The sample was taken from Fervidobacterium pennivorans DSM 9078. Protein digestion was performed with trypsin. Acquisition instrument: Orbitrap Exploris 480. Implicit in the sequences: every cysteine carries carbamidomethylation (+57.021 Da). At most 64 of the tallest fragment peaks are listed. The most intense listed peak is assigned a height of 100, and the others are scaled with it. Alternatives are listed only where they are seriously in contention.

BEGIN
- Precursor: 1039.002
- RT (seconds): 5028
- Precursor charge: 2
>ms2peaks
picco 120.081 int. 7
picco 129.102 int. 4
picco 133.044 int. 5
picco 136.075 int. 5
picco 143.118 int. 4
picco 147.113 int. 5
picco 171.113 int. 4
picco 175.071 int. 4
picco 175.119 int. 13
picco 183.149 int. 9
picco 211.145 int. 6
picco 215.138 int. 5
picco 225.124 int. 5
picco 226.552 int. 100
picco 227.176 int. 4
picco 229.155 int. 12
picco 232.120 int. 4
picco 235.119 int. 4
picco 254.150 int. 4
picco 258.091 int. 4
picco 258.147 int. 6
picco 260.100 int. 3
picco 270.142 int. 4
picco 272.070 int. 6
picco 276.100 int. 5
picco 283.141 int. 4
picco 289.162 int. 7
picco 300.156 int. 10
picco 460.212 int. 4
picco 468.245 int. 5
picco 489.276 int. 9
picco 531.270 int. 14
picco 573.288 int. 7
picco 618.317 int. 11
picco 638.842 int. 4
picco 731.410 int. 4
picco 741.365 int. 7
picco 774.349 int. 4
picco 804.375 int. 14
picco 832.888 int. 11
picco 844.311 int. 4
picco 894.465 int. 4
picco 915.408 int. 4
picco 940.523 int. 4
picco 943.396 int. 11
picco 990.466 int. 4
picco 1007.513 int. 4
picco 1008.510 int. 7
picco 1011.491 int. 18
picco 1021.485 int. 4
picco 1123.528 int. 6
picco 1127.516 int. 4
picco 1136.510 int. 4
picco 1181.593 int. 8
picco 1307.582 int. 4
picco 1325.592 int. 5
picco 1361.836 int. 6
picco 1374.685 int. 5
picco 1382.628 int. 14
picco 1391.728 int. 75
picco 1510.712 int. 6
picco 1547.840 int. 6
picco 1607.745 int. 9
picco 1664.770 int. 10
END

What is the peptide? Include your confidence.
{"ELGIGPGAGW[Oxidation]DNYIESINR": "highly likely"}

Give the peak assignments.
y1+ +R (175.119), y2+ +N (289.162), y4+ +SI (489.276), y5+ +E (618.317), y6+ +I (731.410), y7+ +Y (894.465), y8+ +N (1008.510), y9+ +D (1123.528), y10+ +W[Oxidation] (1325.592), y11+ +G (1382.628), y13+ +GA (1510.712), y14+ +P (1607.745), y14++ (804.375), y15+ +G (1664.770), y15++ (832.888), b3+ +ELG (300.156), y10-H2O+ (1307.582), b2-H2O+ (225.124), a2+ (215.138), internal-GPGA (283.141), imm Y (136.075)

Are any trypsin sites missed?
No.

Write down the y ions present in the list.
y1, y2, y4, y5, y6, y7, y8, y9, y10, y11, y13, y14 and y15.

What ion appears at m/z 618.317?
m/z 618.317 is y5+: the last 5 residues (ESINR), charge 1+.

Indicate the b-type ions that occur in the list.
b3.